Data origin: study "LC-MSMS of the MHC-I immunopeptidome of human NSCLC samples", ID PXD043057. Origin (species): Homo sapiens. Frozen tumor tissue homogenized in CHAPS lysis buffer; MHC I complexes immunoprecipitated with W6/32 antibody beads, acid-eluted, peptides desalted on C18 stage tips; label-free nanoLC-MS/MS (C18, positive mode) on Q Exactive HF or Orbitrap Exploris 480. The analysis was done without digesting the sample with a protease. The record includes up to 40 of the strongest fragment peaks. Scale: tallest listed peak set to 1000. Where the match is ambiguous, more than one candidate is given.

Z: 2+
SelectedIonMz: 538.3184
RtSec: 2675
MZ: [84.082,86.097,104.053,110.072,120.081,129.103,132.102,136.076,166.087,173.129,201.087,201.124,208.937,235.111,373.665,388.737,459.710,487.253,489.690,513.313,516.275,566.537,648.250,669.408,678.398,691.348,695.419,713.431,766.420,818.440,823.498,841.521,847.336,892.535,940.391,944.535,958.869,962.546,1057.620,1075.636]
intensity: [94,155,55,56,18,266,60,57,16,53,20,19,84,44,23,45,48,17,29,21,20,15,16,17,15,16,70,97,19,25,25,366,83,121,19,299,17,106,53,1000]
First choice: KIRDVTKCL
P(correct): 99%
Alternatives: none close
Mods: none; Chemical formula: C46H86N14O13S; Error: +0.3 ppm; Backbone bonds with an ion: 4 of 8; Observed mass: 1074.622 Da; Order not fixed by the main ion series: K1-D4, V5-T6
Identified fragments: precursor at 1075.64, b7 at 841.52, b8 at 944.54, immonium L/I at 86.10, b6 at 713.43, immonium K-NH3 at 84.08, b6-H2O at 695.42, y1 at 132.10, y2 at 235.11, b4 at 513.31